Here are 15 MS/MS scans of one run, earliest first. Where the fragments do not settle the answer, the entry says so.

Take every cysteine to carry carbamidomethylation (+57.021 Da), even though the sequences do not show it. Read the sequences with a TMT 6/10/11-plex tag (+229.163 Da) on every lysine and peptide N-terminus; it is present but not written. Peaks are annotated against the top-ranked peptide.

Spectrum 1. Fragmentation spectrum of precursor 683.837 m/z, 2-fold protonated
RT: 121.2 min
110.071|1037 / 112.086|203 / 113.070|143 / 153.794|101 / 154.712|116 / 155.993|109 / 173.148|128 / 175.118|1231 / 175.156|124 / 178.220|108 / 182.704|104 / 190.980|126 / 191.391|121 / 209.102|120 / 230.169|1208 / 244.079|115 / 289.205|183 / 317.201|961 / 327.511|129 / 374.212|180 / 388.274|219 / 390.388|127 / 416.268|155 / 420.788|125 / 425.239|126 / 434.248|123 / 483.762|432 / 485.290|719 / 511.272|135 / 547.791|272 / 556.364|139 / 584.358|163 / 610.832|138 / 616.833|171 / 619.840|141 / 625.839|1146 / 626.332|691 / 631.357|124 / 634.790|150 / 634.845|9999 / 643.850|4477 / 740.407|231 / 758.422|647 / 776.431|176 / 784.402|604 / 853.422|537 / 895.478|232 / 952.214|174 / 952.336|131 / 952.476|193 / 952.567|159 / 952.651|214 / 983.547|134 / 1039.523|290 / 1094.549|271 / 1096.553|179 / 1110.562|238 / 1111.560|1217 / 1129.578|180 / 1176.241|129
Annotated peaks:
110.071,immonium H
112.086,immonium R-NH3
175.118,y(1)
209.102,internal HA
230.169,cleaved tag
289.205,a(1)
317.201,b(1)
374.212,y(3)
388.274,a(2)
416.268,b(2)
483.762,b(8)-H3PO4^2
485.290,b(3)-H3PO4
511.272,y(4)
547.791,b(9)-H3PO4^2
584.358,b(4)-H3PO4
634.845,p-H3PO4^2
758.422,b(6)-H3PO4
784.402,y(7)
853.422,y(8)-H3PO4
895.478,b(7)-H3PO4
Top candidate: SVS[Phospho]VSSHAQR
Est. probability: 98%
Mods: phosphorylation on S3 | Order taken from the database: V4-S6, A8-Q9

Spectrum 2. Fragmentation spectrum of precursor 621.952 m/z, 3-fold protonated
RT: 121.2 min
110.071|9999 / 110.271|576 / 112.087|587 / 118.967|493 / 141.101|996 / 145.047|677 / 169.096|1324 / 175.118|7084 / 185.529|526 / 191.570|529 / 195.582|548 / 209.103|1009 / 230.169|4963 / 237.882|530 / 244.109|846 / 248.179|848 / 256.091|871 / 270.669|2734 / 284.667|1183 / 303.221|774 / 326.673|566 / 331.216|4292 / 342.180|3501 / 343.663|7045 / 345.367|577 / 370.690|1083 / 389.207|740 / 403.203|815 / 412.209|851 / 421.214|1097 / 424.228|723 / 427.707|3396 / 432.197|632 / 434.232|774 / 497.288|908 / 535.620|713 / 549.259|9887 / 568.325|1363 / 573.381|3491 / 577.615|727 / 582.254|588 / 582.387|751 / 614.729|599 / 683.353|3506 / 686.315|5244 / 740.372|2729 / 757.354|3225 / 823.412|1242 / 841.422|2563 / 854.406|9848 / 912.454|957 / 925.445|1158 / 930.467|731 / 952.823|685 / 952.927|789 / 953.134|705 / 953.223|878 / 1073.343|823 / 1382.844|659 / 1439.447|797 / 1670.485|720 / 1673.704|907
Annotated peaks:
110.071,immonium H
112.087,immonium R-NH3
141.101,internal AP-CO
169.096,internal AP
175.118,y(1)
209.103,internal AH
230.169,cleaved tag
303.221,a(1)
331.216,b(1)
343.663,y(6)^2
427.707,y(8)^2
497.288,b(3)-H3PO4
549.259,y(5)
568.325,b(4)-H3PO4
683.353,b(5)-H3PO4
686.315,y(6)
740.372,b(6)-H3PO4
757.354,y(7)
841.422,b(7)-H3PO4
854.406,y(8)
912.454,b(8)-H3PO4
925.445,y(9)
Top candidate: TPS[Phospho]ADGTAPAHGSTER
Est. probability: 95%
Competing matches: T[Phospho]PSADGTAPAHGSTER (prob. 5%)
Mods: phosphorylation on S3 | Order taken from the database: P2-T7, G12-E15

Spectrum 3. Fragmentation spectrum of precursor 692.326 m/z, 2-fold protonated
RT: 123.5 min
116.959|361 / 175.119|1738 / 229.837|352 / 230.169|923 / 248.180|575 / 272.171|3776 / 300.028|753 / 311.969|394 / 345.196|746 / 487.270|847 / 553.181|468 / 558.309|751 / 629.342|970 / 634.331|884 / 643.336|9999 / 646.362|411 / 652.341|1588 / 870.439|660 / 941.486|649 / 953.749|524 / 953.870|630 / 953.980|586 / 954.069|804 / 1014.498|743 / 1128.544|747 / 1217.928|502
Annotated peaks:
175.119,y(1)
230.169,cleaved tag
272.171,y(2)
345.196,b(1)
487.270,b(3)
558.309,b(4)
629.342,b(5)
643.336,p-H3PO4^2
941.486,y(11)-H3PO4
1014.498,b(10)-H3PO4
Top candidate: DAAAAASTGS[Phospho]PR
Est. probability: 85%
Competing matches: DAAAAAS[Phospho]TGSPR (prob. 5%)
Mods: phosphorylation on S10 | Order taken from the database: A6-S10

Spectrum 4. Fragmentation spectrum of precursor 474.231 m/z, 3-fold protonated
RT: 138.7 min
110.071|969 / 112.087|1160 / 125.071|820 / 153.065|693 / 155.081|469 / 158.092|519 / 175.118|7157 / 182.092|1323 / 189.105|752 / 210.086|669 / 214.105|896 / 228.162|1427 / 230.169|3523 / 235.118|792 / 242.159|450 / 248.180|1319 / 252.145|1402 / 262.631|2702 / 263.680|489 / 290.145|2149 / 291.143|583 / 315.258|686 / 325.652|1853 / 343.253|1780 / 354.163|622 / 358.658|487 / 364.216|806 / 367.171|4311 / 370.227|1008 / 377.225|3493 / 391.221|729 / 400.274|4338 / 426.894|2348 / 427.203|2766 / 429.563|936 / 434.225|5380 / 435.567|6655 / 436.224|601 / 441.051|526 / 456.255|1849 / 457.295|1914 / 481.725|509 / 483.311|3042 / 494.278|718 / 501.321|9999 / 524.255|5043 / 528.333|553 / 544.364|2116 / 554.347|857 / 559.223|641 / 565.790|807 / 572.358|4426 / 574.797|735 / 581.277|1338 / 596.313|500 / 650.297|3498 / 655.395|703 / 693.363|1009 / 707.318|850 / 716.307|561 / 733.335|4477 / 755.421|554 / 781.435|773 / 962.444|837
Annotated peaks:
110.071,immonium H
112.087,immonium R-NH3
155.081,internal GP
158.092,y(1)-NH3
175.118,y(1)
214.105,y(3)^2
230.169,cleaved tag
235.118,internal PH
262.631,y(4)^2
290.145,y(2)
291.143,y(5)^2
315.258,a(1)
325.652,y(6)-H3PO4^2
343.253,b(1)
400.274,b(2)
427.203,y(3)
483.311,b(3)-H2O
501.321,b(3)
524.255,y(4)
544.364,a(4)
554.347,b(4)-H2O
572.358,b(4)
574.797,b(10)-H3PO4^2
581.277,y(5)
650.297,y(6)-H3PO4
655.395,b(5)-H2O
Top candidate: LGTATS[Phospho]GPHDR
Est. probability: 99%
Mods: phosphorylation on S6 | Order taken from the database: T5-S6

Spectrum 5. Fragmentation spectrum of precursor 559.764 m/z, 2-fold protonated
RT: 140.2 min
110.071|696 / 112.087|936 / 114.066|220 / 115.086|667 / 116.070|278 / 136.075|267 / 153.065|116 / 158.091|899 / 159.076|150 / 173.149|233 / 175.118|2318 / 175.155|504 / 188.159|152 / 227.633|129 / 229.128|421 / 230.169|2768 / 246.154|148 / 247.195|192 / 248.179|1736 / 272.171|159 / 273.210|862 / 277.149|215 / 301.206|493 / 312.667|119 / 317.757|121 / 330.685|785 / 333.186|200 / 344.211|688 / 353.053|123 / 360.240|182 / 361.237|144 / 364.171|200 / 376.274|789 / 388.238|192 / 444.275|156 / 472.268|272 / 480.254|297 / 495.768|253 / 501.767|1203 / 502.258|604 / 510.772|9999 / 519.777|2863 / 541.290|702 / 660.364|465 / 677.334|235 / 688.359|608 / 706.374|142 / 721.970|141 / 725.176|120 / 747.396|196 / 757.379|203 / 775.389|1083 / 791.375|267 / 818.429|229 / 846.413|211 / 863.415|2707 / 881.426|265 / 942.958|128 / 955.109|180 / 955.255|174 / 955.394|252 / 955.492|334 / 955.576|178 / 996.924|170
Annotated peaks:
112.087,immonium R-NH3
158.091,y(1)-NH3
159.076,internal SA
175.118,y(1)
229.128,y(2)-NH3
230.169,cleaved tag
246.154,y(2)
333.186,y(3)
344.211,b(1)
444.275,a(2)
472.268,b(2)
480.254,y(4)
510.772,p-H3PO4^2
541.290,b(3)-H3PO4
677.334,y(6)-H3PO4
688.359,b(4)-H3PO4
775.389,b(5)-H3PO4
Top candidate: NQS[Phospho]FSAR
Est. probability: 99%
Mods: phosphorylation on S3 | Order taken from the database: none

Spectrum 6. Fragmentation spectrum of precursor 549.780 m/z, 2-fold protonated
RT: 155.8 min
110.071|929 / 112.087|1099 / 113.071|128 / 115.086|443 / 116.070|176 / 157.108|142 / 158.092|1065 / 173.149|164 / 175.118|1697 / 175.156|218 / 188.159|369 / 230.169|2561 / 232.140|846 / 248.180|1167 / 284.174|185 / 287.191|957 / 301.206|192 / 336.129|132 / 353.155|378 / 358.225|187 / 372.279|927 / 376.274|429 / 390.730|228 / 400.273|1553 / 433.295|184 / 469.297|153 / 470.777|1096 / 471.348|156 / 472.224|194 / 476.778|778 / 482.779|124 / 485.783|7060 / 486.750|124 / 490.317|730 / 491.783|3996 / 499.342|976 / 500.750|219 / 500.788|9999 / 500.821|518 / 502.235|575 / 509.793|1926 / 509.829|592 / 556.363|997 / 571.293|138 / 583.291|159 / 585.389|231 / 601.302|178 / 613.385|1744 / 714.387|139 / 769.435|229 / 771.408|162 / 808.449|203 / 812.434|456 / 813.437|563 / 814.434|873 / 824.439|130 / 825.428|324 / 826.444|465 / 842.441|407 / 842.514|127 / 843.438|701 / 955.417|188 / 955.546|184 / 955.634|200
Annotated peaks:
112.087,immonium R-NH3
157.108,y(1)-H2O
158.092,y(1)-NH3
175.118,y(1)
230.169,cleaved tag
232.140,y(2)
287.191,b(1)
372.279,a(2)
400.273,b(2)
471.348,a(3)
499.342,b(3)
500.788,p-H3PO4^2
502.235,y(6)-H3PO4
556.363,b(4)
585.389,a(5)
601.302,y(7)-H3PO4
613.385,b(5)
714.387,y(8)-H3PO4
769.435,b(7)-H3PO4
Top candidate: GLVGGSS[Phospho]GR
Est. probability: 75%
Competing matches: GLVGGS[Phospho]SGR (prob. 25%)

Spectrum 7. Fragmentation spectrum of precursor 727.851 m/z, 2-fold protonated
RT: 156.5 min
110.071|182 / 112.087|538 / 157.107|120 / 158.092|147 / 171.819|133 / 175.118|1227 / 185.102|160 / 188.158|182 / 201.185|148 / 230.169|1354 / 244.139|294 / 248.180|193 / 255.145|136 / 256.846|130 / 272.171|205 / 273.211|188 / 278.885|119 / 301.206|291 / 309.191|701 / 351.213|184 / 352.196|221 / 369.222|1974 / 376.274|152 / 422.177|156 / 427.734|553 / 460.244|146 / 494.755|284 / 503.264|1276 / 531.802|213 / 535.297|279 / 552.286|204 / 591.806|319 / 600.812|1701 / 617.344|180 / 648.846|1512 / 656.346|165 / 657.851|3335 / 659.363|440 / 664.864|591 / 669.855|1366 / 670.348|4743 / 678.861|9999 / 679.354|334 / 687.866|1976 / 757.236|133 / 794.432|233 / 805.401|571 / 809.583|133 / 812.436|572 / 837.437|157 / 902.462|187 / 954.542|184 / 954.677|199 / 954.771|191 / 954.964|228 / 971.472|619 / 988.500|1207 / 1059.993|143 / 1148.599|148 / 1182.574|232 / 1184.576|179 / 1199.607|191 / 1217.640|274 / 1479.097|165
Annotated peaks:
112.087,immonium R-NH3
157.107,y(1)-H2O
158.092,y(1)-NH3
175.118,y(1)
230.169,cleaved tag
255.145,y(2)-NH3
272.171,y(2)
273.211,a(1)
301.206,b(1)
351.213,y(3)-H2O
352.196,y(3)-NH3
369.222,y(3)
427.734,y(7)-H3PO4^2
460.244,b(6)^2
494.755,b(7)-H3PO4^2
503.264,b(3)
535.297,y(5)-H3PO4
591.806,b(9)-H3PO4^2
659.363,b(4)
678.861,p-H3PO4^2
805.401,b(5)-NH3
988.500,b(7)-H3PO4
Top candidate: ASDRYPS[Phospho]PPR
Est. probability: 98%
Mods: phosphorylation on S7 | Order taken from the database: S2-D3, Y5-P6

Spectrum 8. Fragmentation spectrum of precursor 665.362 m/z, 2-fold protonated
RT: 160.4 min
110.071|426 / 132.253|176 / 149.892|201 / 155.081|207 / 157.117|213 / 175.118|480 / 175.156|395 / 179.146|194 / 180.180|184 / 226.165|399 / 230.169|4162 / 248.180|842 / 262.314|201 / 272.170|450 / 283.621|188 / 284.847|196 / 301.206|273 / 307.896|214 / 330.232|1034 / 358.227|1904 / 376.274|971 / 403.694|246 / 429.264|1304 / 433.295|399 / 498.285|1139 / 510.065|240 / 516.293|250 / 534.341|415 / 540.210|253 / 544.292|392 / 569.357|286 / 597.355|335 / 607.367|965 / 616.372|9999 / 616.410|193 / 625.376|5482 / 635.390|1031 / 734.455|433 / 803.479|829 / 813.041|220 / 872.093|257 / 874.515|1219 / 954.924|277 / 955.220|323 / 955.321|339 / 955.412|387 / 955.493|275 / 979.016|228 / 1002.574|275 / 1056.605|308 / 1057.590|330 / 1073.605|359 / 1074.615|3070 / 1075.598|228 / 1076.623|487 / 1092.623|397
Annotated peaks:
230.169,cleaved tag
330.232,a(1)
358.227,b(1)
376.274,y(1)
429.264,b(2)
433.295,y(2)
498.285,b(3)-H3PO4
534.341,y(3)
597.355,b(4)-H3PO4
616.372,p-H3PO4^2
635.390,y(4)
734.455,y(5)
803.479,y(6)-H3PO4
874.515,y(7)-H3PO4
Top candidate: QAS[Phospho]VTTGK
Est. probability: 99%
Mods: phosphorylation on S3 | Order taken from the database: none

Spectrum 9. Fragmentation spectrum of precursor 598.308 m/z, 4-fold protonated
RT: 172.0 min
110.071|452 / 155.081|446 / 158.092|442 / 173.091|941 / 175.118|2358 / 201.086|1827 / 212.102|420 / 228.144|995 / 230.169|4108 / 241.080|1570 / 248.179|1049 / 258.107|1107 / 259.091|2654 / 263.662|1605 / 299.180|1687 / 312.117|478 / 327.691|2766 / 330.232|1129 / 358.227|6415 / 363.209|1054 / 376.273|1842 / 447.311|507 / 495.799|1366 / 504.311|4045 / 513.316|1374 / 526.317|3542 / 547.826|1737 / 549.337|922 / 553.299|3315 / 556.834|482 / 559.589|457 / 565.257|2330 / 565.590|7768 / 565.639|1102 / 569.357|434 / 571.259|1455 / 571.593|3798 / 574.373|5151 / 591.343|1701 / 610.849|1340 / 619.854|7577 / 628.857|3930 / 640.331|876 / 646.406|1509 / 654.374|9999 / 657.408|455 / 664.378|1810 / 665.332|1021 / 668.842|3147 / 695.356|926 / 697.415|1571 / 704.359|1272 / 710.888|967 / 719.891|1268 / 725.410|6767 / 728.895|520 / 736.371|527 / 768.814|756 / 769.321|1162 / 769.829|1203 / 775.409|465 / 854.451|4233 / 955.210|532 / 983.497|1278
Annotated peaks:
173.091,internal AE-CO
201.086,internal AE
230.169,cleaved tag
241.080,internal EE-H2O
258.107,internal GAE
259.091,internal EE
330.232,a(1)
358.227,b(1)
376.273,y(1)
504.311,y(7)-H3PO4^2
526.317,b(3)
547.826,y(8)-H3PO4^2
553.299,y(7)^2
574.373,y(3)
591.343,y(9)-H3PO4^2
619.854,y(10)-H3PO4^2
640.331,y(9)^2
654.374,b(5)
657.408,y(4)-H3PO4
668.842,y(10)^2
695.356,y(11)-H2O^2
697.415,a(6)
704.359,y(11)^2
719.891,y(12)-H3PO4^2
725.410,b(6)
854.451,b(7)
983.497,b(8)
Top candidate: QPAAGAEEAGSSPPRT[Phospho]PTK
Est. probability: 95%
Mods: phosphorylation on T16 | Order taken from the database: P2-A3, A4-G5, P13-T16, P17-T18

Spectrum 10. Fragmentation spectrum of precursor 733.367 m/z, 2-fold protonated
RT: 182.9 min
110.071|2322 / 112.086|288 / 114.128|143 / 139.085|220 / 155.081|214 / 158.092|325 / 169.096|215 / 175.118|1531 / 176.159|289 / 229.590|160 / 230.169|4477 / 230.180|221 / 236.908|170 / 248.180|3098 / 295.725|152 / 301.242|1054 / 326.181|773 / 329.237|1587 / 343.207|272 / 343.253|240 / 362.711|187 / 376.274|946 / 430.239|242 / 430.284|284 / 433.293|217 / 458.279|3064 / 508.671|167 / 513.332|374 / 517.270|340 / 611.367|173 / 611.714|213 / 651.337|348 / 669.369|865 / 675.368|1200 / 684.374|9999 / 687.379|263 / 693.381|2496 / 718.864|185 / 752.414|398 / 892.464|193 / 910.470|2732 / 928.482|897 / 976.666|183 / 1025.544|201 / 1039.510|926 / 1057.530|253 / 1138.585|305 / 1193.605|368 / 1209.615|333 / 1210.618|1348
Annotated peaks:
112.086,immonium R-NH3
155.081,internal PG
158.092,y(1)-NH3
169.096,internal PA
175.118,y(1)
230.169,cleaved tag
301.242,a(1)
326.181,y(3)-NH3
329.237,b(1)
343.207,y(3)
430.239,y(4)
430.284,a(2)
458.279,b(2)
517.270,y(5)
669.369,y(7)-H2O
684.374,p-H3PO4^2
687.379,y(7)
752.414,b(6)-H3PO4
910.470,y(10)-H3PO4
1025.544,b(9)-H3PO4
1039.510,y(11)-H3PO4
Top candidate: VEPGS[Phospho]AVSSPAR
Est. probability: 98%
Mods: phosphorylation on S5 | Order taken from the database: P3-S5, A6-V7, P10-A11

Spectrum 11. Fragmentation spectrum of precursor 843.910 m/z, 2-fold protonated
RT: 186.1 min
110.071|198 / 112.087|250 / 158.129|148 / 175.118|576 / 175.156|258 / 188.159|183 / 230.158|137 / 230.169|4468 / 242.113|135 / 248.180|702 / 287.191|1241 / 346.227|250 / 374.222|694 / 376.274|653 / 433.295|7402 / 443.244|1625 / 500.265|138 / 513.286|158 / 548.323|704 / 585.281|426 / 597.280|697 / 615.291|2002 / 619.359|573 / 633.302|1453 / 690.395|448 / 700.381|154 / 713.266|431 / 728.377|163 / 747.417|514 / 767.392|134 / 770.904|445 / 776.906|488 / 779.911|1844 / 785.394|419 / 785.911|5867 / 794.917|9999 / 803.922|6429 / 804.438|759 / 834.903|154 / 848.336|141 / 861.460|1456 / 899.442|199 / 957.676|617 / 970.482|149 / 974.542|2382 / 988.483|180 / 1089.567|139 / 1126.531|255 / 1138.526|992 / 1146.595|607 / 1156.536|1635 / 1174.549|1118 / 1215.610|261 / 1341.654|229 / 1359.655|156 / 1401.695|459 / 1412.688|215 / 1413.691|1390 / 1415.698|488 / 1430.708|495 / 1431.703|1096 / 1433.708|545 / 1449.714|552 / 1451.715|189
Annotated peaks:
230.169,cleaved tag
287.191,b(1)
346.227,a(2)
374.222,b(2)
376.274,y(1)
433.295,y(2)
443.244,b(3)-H3PO4
500.265,b(4)-H3PO4
548.323,y(3)
615.291,b(5)-H3PO4
619.359,y(4)
690.395,y(5)
713.266,b(5)
728.377,b(6)-H3PO4
747.417,y(6)
785.394,b(7)-H3PO4
794.917,p-H3PO4^2
804.438,y(7)
834.903,p-H2O^2
861.460,y(8)
899.442,b(9)-H3PO4
970.482,b(10)-H3PO4
974.542,y(9)
1089.567,y(10)
1146.595,y(11)
1156.536,b(12)-H3PO4
1215.610,y(12)-H3PO4
Top candidate: GSS[Phospho]GDLGGGAADGK
Est. probability: 99%
Mods: phosphorylation on S3 | Order taken from the database: none

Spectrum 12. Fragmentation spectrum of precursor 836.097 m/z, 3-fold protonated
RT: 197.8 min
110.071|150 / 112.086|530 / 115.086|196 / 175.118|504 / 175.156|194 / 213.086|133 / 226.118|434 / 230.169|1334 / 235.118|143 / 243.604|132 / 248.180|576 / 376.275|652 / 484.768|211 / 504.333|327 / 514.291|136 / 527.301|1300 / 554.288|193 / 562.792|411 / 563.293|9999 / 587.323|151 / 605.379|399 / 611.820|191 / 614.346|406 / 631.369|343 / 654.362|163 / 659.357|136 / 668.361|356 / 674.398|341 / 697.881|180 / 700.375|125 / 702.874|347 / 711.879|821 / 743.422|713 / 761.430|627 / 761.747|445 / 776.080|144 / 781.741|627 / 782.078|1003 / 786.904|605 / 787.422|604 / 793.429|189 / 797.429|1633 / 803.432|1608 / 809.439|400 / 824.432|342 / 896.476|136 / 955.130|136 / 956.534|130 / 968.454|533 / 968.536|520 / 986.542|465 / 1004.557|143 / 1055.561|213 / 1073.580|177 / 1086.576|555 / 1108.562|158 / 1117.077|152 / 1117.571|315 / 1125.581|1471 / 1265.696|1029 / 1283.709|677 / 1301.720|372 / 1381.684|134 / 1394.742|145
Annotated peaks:
112.086,immonium R-NH3
213.086,internal PD
226.118,internal PQ
230.169,cleaved tag
376.275,y(1)
504.333,y(2)
554.288,b(10)-H2O^2
563.293,b(10)^2
605.379,y(3)
611.820,b(11)^2
614.346,b(4)-NH3
631.369,b(4)
659.357,b(12)-H2O^2
668.361,b(12)^2
674.398,y(4)-H3PO4
702.874,b(13)-H2O^2
711.879,b(13)^2
761.430,y(5)-H3PO4
803.432,p-H3PO4^3
824.432,b(15)^2
896.476,b(8)-NH3
986.542,y(7)-H3PO4
1073.580,y(8)-H3PO4
1108.562,b(10)-NH3
1125.581,b(10)
1283.709,y(10)-H3PO4
1381.684,y(10)
Top candidate: SSARPGAGPDPLSPQSS[Phospho]TQK
Est. probability: 65%
Competing matches: SSARPGAGPDPLSPQS[Phospho]STQK (prob. 30%)

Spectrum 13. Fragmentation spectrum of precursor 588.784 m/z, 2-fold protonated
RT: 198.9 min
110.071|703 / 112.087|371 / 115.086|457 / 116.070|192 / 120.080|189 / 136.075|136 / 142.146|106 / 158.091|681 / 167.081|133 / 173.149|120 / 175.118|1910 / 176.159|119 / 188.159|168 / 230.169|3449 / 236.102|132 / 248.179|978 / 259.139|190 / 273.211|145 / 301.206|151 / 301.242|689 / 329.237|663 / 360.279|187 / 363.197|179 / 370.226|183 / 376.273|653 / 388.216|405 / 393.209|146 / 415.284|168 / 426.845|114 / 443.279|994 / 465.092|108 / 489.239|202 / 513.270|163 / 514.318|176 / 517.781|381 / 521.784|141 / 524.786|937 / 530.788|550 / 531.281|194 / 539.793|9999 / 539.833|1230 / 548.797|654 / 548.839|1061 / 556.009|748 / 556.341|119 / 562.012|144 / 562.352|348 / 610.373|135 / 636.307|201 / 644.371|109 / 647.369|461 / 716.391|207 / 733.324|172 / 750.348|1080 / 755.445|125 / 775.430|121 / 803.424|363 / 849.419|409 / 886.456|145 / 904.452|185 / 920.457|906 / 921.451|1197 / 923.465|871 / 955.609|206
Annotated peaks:
112.087,immonium R-NH3
120.080,immonium F
158.091,y(1)-NH3
175.118,y(1)
230.169,cleaved tag
259.139,y(2)-NH3
301.242,a(1)
329.237,b(1)
363.197,y(3)
415.284,a(2)
443.279,b(2)
489.239,y(5)-H3PO4
539.793,p-H3PO4^2
562.352,a(3)
636.307,y(6)-H3PO4
647.369,b(4)
716.391,b(5)-H3PO4
750.348,y(7)-H3PO4
803.424,b(6)-H3PO4
Top candidate: VNFGS[Phospho]STR
Est. probability: 95%
Mods: phosphorylation on S5 | Order taken from the database: F3-G4, S6-T7

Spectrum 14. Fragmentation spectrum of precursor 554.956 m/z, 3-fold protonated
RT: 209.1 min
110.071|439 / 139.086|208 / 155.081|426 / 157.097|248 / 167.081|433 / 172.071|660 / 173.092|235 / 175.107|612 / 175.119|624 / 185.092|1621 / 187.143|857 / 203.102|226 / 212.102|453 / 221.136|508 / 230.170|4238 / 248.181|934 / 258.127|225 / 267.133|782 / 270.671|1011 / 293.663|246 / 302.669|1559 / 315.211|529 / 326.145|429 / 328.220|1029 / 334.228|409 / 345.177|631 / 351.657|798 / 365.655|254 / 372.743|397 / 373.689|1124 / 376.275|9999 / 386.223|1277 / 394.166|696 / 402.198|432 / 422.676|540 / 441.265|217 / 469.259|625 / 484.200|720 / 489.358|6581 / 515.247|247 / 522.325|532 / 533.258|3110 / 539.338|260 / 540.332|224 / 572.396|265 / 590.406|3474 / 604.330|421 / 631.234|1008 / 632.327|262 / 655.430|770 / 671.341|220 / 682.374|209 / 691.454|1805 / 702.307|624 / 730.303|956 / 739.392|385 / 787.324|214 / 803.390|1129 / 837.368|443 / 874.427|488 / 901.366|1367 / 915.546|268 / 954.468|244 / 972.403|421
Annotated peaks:
155.081,internal AT-H2O
157.097,internal VG
172.071,internal GGG
173.092,internal AT
175.107,internal TT-CO
185.092,internal TT-H2O
203.102,internal TT
230.170,cleaved tag
372.743,y(5)-H2O^2
376.275,y(1)
386.223,b(2)-H3PO4
484.200,b(2)
489.358,y(2)
533.258,b(3)-H3PO4
572.396,y(3)-H2O
590.406,y(3)
631.234,b(3)
632.327,b(4)-H3PO4
691.454,y(4)
702.307,a(4)
730.303,b(4)
787.324,b(5)
803.390,b(7)-H3PO4
837.368,b(7)-CH4SO
874.427,b(8)-H3PO4
901.366,b(7)
915.546,y(8)-H2O
972.403,b(8)
Top candidate: S[Phospho]SM[Oxidation]VGGGATTLK
Est. probability: 60%
Competing matches: SS[Phospho]M[Oxidation]VGGGATTLK (prob. 40%)

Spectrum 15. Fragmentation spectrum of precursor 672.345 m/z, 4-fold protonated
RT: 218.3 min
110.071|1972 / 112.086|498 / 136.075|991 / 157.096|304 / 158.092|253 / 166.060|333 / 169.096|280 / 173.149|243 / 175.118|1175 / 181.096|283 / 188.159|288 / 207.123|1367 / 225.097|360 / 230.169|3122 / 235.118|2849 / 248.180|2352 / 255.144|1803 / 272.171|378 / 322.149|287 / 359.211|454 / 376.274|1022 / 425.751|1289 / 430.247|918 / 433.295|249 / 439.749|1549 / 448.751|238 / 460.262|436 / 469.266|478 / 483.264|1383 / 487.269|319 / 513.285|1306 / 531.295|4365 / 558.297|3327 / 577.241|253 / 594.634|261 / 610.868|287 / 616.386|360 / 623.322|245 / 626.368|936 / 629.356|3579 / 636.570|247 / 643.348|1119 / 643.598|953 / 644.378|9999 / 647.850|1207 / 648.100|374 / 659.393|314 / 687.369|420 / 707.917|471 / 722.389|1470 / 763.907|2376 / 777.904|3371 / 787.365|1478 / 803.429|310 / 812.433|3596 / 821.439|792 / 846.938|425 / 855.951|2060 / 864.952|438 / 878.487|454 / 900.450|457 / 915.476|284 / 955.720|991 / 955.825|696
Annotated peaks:
110.071,immonium H
112.086,immonium R-NH3
158.092,y(1)-NH3
169.096,internal AP
175.118,y(1)
207.123,internal PH-CO
225.097,internal HS
230.169,cleaved tag
235.118,internal PH
255.144,y(2)-NH3
272.171,y(2)
322.149,internal PHS
359.211,b(1)
430.247,b(2)
439.749,b(6)^2
483.264,b(7)^2
513.285,b(3)-H2O
531.295,b(3)
558.297,y(6)
616.386,a(4)
626.368,b(4)-H2O
629.356,y(11)^2
644.378,b(4)
647.850,p-H3PO4^4
648.100,p-H3PO4^4+i
722.389,y(13)^2
763.907,y(14)-H3PO4^2
787.365,y(9)
812.433,y(15)-H3PO4^2
855.951,y(16)-H3PO4^2
878.487,b(6)
900.450,y(10)
Top candidate: EATLPHSPT[Phospho]ADKLGGDGGTAPR
Est. probability: 80%
Competing matches: EATLPHS[Phospho]PTADKLGGDGGTAPR (prob. 20%)

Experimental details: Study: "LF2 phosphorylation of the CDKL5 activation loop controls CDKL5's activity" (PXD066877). Material from Chlamydomonas reinhardtii was analysed. Protein cleavage by trypsin. Fragmentation | HCD.